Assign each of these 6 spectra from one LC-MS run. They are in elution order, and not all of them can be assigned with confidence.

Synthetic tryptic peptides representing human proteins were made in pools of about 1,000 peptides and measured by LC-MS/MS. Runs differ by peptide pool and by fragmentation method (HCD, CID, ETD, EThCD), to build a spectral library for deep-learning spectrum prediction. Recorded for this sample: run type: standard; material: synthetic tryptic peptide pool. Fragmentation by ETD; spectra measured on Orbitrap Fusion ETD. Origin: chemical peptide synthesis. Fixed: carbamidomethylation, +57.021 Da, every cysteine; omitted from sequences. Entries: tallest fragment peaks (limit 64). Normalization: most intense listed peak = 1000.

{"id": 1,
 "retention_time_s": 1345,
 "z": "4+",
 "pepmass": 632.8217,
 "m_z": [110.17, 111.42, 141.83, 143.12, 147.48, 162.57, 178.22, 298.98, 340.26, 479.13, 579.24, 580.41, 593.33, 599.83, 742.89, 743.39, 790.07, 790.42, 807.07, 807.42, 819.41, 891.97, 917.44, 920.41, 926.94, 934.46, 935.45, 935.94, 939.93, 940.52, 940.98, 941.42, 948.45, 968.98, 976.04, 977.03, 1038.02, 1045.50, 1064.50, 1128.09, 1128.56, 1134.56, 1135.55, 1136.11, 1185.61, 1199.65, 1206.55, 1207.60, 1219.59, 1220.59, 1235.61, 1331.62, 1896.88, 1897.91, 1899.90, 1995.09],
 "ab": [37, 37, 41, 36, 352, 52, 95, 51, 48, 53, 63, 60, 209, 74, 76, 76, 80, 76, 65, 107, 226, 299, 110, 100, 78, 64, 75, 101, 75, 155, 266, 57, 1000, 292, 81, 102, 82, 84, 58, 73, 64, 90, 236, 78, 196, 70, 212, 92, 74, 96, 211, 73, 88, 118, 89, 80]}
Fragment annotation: 579.24 is c6 | 593.33 is z5 | 599.83 is z11 2+ | 742.89 is z14 2+ | 743.39 is z14 2+ 13C | 790.07 is z23 3+ | 917.44 is c10 | 940.52 is z18 2+ | 968.98 is c20 2+ | 976.04 is z19 2+ | 1045.50 is c11 | 1331.62 is c14
Best hit: GSDSSQALPGQQGTSPPARPHSPLR, probable, 90%
Bonds covered: 7 of 24; Order not fixed by the main ion series: G1-S2, D3-Q6, L8-G10, Q12-T14, S15-P20, H21-R25

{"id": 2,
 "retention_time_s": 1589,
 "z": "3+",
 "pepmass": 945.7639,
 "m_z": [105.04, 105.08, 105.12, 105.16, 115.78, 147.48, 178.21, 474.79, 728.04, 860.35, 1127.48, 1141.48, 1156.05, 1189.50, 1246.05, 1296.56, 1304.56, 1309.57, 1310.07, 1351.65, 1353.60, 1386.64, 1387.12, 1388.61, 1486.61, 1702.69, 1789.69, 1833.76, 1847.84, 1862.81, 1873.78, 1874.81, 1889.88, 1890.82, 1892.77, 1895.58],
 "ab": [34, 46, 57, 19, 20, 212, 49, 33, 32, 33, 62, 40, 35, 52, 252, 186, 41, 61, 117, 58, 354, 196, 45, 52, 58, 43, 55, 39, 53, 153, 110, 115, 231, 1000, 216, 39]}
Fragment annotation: 1189.50 is z21 2+ | 1246.05 is z22 2+ | 1296.56 is z23 2+ | 1310.07 is c23 2+ | 1351.65 is c12 | 1353.60 is c24 2+ | 1486.61 is z13+H | 1702.69 is z15+H | 1847.84 is c17
Best hit: LNTIIYSPESTDSGNTHQTHM(ox)EESK, probable, 90%
Bonds covered: 7 of 24; Order not fixed by the main ion series: L1-N2, I5-D12, S13-H17, Q18-E23

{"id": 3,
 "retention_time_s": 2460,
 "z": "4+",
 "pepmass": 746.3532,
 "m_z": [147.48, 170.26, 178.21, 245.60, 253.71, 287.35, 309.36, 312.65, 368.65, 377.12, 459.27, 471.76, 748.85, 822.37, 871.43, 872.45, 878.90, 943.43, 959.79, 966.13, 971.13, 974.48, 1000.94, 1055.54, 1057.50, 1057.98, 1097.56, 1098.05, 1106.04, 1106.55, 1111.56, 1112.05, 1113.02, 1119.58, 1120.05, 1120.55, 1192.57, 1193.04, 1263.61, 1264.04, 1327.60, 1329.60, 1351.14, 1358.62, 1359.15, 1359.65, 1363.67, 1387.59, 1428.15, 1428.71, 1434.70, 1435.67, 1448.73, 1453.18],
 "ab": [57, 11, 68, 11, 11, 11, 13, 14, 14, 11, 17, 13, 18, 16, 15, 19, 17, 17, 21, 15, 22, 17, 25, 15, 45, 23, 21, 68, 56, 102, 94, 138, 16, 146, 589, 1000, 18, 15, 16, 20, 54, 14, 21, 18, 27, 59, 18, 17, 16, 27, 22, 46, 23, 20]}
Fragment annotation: 459.27 is z4 | 878.90 is c15 2+ | 1111.56 is c10 | 1358.62 is c12
Best hit: HEM(ox)VANPSVLCSHFNQDLWPEQSIK, possible, 60%

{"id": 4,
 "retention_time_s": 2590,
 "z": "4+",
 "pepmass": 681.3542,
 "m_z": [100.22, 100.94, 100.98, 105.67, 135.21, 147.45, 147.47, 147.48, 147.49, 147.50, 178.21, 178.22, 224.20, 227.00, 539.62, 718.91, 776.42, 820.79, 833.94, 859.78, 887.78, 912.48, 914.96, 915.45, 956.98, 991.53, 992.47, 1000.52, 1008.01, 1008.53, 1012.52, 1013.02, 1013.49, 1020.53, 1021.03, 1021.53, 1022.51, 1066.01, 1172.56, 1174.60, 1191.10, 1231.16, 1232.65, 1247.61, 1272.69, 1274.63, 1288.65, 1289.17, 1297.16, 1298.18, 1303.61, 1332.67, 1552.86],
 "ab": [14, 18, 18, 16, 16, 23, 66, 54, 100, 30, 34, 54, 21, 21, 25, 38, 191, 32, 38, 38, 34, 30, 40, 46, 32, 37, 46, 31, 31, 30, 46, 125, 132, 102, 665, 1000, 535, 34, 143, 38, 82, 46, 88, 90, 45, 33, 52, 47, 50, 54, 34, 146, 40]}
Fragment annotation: 718.91 is z13 2+ | 776.42 is z14 2+ | 820.79 is z22 3+ | 833.94 is z15 2+ | 914.96 is c16 2+ | 1022.51 is c18 2+ | 1066.01 is c19 2+ | 1172.56 is c10 | 1191.10 is c21 2+ | 1247.61 is c22 2+ | 1297.16 is c23 2+ | 1552.86 is z14+H
Best hit: MDIQLDPARDDLPLM(ox)ANTSHILVK, probable, 90%
Bonds covered: 10 of 23; Order not fixed by the main ion series: M1-D2, I3-R9, L12-A16, N17-T18, H20-I21

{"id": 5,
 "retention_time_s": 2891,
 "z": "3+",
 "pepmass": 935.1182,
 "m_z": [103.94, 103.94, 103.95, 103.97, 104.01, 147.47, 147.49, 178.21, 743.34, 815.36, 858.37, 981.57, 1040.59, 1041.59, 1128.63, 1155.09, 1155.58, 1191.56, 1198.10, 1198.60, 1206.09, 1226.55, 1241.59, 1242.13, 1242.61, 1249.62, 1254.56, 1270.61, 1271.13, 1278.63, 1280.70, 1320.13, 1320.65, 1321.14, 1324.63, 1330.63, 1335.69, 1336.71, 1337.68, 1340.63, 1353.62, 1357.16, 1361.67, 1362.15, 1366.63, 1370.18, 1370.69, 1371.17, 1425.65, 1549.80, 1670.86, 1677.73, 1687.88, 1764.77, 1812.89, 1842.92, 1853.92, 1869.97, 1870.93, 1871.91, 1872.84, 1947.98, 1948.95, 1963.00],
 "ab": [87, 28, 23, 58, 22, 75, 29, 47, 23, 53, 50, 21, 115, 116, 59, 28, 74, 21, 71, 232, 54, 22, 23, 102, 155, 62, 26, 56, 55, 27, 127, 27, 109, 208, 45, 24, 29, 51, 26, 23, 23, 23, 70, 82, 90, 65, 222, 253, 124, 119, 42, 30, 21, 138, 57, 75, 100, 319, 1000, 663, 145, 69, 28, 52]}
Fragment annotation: 743.34 is c7 | 858.37 is c8 | 1040.59 is z9 | 1041.59 is z9 13C | 1128.63 is z10+H | 1198.10 is z21 2+ | 1241.59 is z22 2+ | 1280.70 is y11 | 1320.65 is z24 2+ | 1321.14 is z24 2+ 13C | 1425.65 is c13 | 1549.80 is y14 | 1670.86 is z15 | 1677.73 is c15 | 1764.77 is c16 | 1963.00 is y17
Best hit: M(ox)TGSSVFDYIHPGDHSEVLEQLGLR, probable, 90%
Bonds covered: 9 of 24; Order not fixed by the main ion series: T2-G3, S5-F7, Y9-I10, H11-G13, D14-H15, E17-R25

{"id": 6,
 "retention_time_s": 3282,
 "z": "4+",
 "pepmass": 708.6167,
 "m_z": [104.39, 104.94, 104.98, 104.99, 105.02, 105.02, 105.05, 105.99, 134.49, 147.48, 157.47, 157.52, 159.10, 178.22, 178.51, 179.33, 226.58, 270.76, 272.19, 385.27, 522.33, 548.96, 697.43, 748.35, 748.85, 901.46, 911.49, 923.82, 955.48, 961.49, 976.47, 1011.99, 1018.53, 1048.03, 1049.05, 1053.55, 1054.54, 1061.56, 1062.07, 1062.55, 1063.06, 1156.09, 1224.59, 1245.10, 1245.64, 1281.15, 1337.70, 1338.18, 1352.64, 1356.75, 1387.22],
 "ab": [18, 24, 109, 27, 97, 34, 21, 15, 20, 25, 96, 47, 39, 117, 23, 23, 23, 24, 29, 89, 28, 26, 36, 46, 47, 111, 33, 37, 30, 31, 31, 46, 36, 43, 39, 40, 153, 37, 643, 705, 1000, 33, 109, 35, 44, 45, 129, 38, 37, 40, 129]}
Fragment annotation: 159.10 is z1 | 272.19 is z2 | 385.27 is z3 | 522.33 is z4 | 697.43 is c7 | 748.35 is z12 2+ | 748.85 is z12 2+ 13C | 901.46 is z24 3+ | 911.49 is z7 | 961.49 is c18 2+ | 976.47 is z16 2+ | 1011.99 is z17 2+ | 1156.09 is c21 2+ | 1224.59 is c22 2+ | 1281.15 is c23 2+ | 1337.70 is c24 2+
Best hit: LVDAIPALADELVM(ox)EHGNLM(ox)EHLLR, probable, 90%
Bonds covered: 10 of 24; Order not fixed by the main ion series: V2-A7, D10-V13, M14-N18, L19-E21